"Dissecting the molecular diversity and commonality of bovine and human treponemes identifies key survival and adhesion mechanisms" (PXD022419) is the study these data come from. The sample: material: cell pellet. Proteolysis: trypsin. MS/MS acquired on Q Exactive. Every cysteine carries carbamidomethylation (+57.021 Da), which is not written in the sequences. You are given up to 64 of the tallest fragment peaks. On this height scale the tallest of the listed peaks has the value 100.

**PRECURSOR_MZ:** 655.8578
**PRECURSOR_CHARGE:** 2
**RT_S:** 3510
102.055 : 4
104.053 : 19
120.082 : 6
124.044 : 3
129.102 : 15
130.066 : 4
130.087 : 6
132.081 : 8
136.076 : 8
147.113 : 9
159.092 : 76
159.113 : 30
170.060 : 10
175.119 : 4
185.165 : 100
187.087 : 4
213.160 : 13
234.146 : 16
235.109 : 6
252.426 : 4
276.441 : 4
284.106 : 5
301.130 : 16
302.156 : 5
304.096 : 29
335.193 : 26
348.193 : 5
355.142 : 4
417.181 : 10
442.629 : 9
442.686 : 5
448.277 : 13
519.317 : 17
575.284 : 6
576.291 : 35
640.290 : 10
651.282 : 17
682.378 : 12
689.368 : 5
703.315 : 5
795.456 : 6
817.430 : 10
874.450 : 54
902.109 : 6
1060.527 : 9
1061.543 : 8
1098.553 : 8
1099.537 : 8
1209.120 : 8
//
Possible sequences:
- IVDGMLYAITSK [near certain, 99%]
PTMs: none | Elemental formula: C59H99N13O18S | Monoisotopic mass: 1309.6952 Da | Error: +4.5 ppm | Explained intensity: 45% | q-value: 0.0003 | Source protein: Ig-like domain-containing protein (HMPREF9195_00071, A0AA87TFY7) | Residues: 687-698 | Neutral mass: 1309.701 Da | Stretches of unproven order: I1-V2, D3-M5
Assignments:
147.113	y1
234.146	y2
335.193	y3
448.277	y4
519.317	y5
682.378	y6
795.456	y7
1098.553	y10
213.160	b2
129.102	y1-H2O
130.087	y1-NH3
185.165	a2
302.156	int. GML
304.096	int. DGM
348.193	int. LYA
417.181	int. DGML
104.053	Imm-M
136.076	Imm-Y